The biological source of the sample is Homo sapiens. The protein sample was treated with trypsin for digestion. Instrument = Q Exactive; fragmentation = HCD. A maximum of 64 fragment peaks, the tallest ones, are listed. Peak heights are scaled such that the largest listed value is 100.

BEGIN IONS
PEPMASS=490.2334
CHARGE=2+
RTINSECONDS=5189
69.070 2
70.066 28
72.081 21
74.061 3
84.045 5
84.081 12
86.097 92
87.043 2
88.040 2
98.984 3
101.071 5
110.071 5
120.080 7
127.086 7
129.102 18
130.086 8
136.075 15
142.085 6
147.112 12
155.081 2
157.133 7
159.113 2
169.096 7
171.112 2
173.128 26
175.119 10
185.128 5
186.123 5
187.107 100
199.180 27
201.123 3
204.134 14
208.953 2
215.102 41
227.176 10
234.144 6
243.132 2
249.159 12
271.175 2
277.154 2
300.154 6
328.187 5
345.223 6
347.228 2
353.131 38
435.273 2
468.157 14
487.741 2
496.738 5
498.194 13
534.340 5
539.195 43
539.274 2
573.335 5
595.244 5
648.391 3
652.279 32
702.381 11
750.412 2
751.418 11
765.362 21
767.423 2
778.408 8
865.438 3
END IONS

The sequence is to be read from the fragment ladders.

The 2+ precursor ion, m/z 490.2334, has neutral mass 978.452 Da.

With water plus a proton (19.018) as the starting point, the y ladder from the C-terminus reads:
y1 147.112: +128.094 = K
y2 204.134: +57.022 = G
y3 353.131: +148.997 = C(+45.99)
y4 468.157: +115.026 = D
y5 539.195: +71.038 = A
y6 652.279: +113.084 = L/I
y7 765.362: +113.083 = L/I
Going from the last y ion to the whole peptide (MH+): 214.10 = a mass that would fit D + V

In the b series, reading runs from the N-terminus and begins at a proton (1.007):
b2 215.102: +214.095 = a mass that would fit D + V
b3 328.187: +113.085 = L/I

That gives <214.095>LLADC(mmts)GK; these steps do not settle the rest. I and L are not distinguished.

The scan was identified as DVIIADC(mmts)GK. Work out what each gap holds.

- DV: calculated 214.095, observed 214.095
The whole peptide comes to 978.451 Da, against 978.452 measured.

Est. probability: 99%
Fragment ions: a2 at 187.107; imm. L/I at 86.097; y5 at 539.195; b2 at 215.102; y3 at 353.131; y6 at 652.279; internal-II-CO at 199.180; imm. V at 72.081; y7 at 765.362; y1-H2O at 129.102; y2 at 204.134; y4 at 468.157; y1 at 147.112; imm. K-NH3 at 84.081; internal-II at 227.176; y1-NH3 at 130.086; internal-IA-CO at 157.133; internal-IAD at 300.154; b3 at 328.187; internal-IA at 185.128; y2-H2O at 186.123; a1 at 88.040